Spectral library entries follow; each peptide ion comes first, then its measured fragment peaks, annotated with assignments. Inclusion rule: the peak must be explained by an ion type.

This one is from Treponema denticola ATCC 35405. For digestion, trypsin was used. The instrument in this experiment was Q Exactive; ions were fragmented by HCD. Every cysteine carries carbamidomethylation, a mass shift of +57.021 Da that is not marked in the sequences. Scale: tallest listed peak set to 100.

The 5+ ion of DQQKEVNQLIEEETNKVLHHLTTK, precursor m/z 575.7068
129.102 = 100 y1-H2O
130.086 = 33 y1-NH3
147.113 = 40 y1
197.129 = 22 internal LT-H2O
199.181 = 48 internal LI-CO
213.087 = 19 internal ET-H2O
215.139 = 62 internal LT
216.097 = 14 a2
226.083 = 41 b2-H2O
227.067 = 34 b2-NH3
227.175 = 12 internal LI
230.150 = 16 y2-H2O
231.098 = 22 internal ET
241.082 = 33 internal EE-H2O
243.109 = 26 internal NQ
243.135 = 41 internal IE
244.093 = 69 b2
248.161 = 42 y2
251.150 = 33 internal LH
259.093 = 23 internal EE
275.125 = 17 internal HH
300.182 = 21 y5^2
349.209 = 65 y3
368.710 = 17 y6^2
388.210 = 20 internal LHH
462.294 = 40 y4
471.254 = 14 internal KEVN
485.731 = 16 b8^2
599.353 = 68 y5
611.279 = 24 b5-H2O
629.290 = 52 b5
646.378 = 31 y11^2
701.894 = 14 y12-H2O^2
702.386 = 18 y12-NH3^2
710.352 = 20 b6-H2O
710.898 = 22 y12^2
728.358 = 35 b6
736.412 = 52 y6
766.417 = 23 y13-H2O^2
775.423 = 40 y13^2
830.937 = 35 y14-H2O^2
831.439 = 42 y14-H2O^2 iso1
839.942 = 63 y14^2
842.394 = 14 b7
849.495 = 50 y7
896.479 = 21 y15^2
948.564 = 36 y8
970.458 = 13 b8
Match confidence: 0.99

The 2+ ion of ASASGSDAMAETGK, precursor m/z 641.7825
129.102 = 45 y1-H2O
130.086 = 11 y1-NH3
131.081 = 79 a2
141.066 = 47 b2-H2O
145.061 = 17 internal SG
147.112 = 22 y1
159.076 = 100 b2
183.076 = 6 internal AE-H2O
186.124 = 11 y2-H2O
201.087 = 15 internal AE
203.085 = 10 internal AM
204.134 = 40 y2
212.103 = 71 b3-H2O
214.083 = 6 internal SGS-H2O
228.097 = 12 internal SAS-H2O
230.114 = 9 b3
232.093 = 7 internal SGS
246.109 = 10 internal SAS
287.172 = 7 y3-H2O
299.137 = 9 b4-H2O
303.130 = 8 internal SASG
305.182 = 88 y3
317.145 = 8 b4
318.112 = 8 internal DAM
331.124 = 10 internal GSDA
347.121 = 10 internal SGSD
416.214 = 28 y4-H2O
434.224 = 38 y4
487.252 = 11 y5-H2O
505.262 = 62 y5
636.302 = 43 y6
707.339 = 43 y7
822.367 = 24 y8
909.395 = 27 y9
948.408 = 7 y10-H2O
966.419 = 41 y10
1035.432 = 8 y11-H2O
1053.449 = 39 y11
1124.493 = 9 y12
Match confidence: 0.99

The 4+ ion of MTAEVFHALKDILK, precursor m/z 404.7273
120.081 = 80 Imm-F
129.102 = 100 y1-H2O
130.086 = 60 y1-NH3
147.113 = 68 y1
205.101 = 27 a2
233.096 = 9 b2
242.186 = 11 y2-H2O
260.197 = 32 y2
300.157 = 9 internal AEV
302.135 = 7 internal TAE
356.171 = 18 internal FHA
357.215 = 13 internal LKD
373.281 = 15 y3
384.205 = 13 internal VFH
428.250 = 13 internal ALKD
469.301 = 26 y8^2
488.310 = 13 y4
542.830 = 9 y9^2
729.489 = 12 y6
800.524 = 33 y7
937.581 = 10 y8
Match confidence: 0.99

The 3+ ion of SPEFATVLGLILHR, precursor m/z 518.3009
120.081 = 24 Imm-F
143.118 = 9 internal LG-CO
155.082 = 5 internal AT-H2O
157.097 = 40 a2
158.092 = 7 y1-NH3
171.113 = 8 internal LG
173.092 = 5 internal AT
173.129 = 12 internal TV-CO
175.119 = 59 y1
185.092 = 25 b2
199.108 = 10 internal PE-CO
201.123 = 9 internal TV
213.135 = 4 y3^2
219.113 = 7 internal FA
227.103 = 29 internal PE
249.124 = 11 internal EF-CO
251.150 = 11 internal LH
269.677 = 7 y4^2
277.118 = 5 internal EF
284.198 = 11 internal LGL
295.151 = 20 y2-NH3
296.125 = 9 b3-H2O
302.151 = 13 internal FAT-H2O
312.178 = 32 y2
314.134 = 19 b3
320.161 = 5 internal FAT
354.729 = 4 y6^2
374.172 = 20 internal PEF
408.236 = 10 y3-NH3
425.262 = 70 y3
433.207 = 6 a4
445.209 = 12 internal PEFA
461.201 = 8 b4
532.242 = 7 b5
538.347 = 59 y4
546.256 = 4 internal PEFAT
615.278 = 22 b6-H2O
633.287 = 5 b6
645.326 = 4 internal PEFATV
651.431 = 18 y5
691.424 = 7 y6-NH3
708.452 = 100 y6
714.348 = 13 b7-H2O
732.357 = 4 b7
804.504 = 4 y7-NH3
821.535 = 49 y7
920.608 = 10 y8
1021.662 = 7 y9
1092.690 = 5 y10
Match confidence: 0.98

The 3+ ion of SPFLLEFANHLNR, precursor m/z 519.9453
120.081 = 100 Imm-F
157.097 = 50 a2
175.119 = 14 y1
185.092 = 24 b2
199.181 = 17 internal LL-CO
215.139 = 16 internal LE-CO
217.134 = 26 internal PF-CO
219.113 = 3 internal FA
227.175 = 11 internal LL
233.165 = 31 internal FL-CO
243.134 = 17 internal LE
245.129 = 16 internal PF
249.124 = 6 internal EF-CO
251.150 = 4 internal HL
252.110 = 5 internal NH
261.160 = 21 internal FL
270.156 = 10 y4^2
272.136 = 4 y2-NH3
277.118 = 3 internal EF
289.162 = 15 y2
314.150 = 9 b3-H2O
327.179 = 5 y5^2
332.161 = 16 b3
354.183 = 5 y6-NH3^2
356.219 = 3 internal LLE
358.212 = 6 internal PFL
362.697 = 6 y6^2
390.202 = 4 internal LEF
402.246 = 20 y3
427.718 = 3 y7-NH3^2
436.231 = 15 y7^2
491.748 = 9 y8-H2O^2
500.751 = 5 y8^2
522.277 = 4 y4-NH3
539.306 = 18 y4
557.291 = 5 y9^2
636.320 = 4 y5-NH3
653.350 = 21 y5
707.362 = 5 y6-NH3
724.385 = 31 y6
854.424 = 5 y7-NH3
871.454 = 32 y7
982.483 = 4 y8-H2O
983.471 = 8 y8-NH3
1000.496 = 28 y8
1096.554 = 3 y9-NH3
1113.581 = 18 y9
Match confidence: 0.99

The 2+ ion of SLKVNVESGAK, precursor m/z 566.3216
129.102 = 100 y1-H2O
130.086 = 10 y1-NH3
147.113 = 16 y1
173.129 = 34 a2
186.124 = 2 internal VN-CO
201.123 = 4 b2
214.119 = 8 internal VN
218.150 = 5 y2
242.187 = 3 internal LK
274.104 = 2 internal ESG
275.171 = 5 y3
313.188 = 2 internal VNV
329.220 = 2 b3
343.163 = 2 internal NVE
362.204 = 16 y4
410.278 = 3 b4-H2O
428.287 = 6 b4
466.266 = 7 y9^2
473.234 = 4 y5-H2O
491.247 = 9 y5
590.318 = 4 y6
687.337 = 2 y7-NH3
704.358 = 19 y7
785.420 = 2 y8-H2O
803.425 = 21 y8
931.523 = 8 y9
Match confidence: 0.99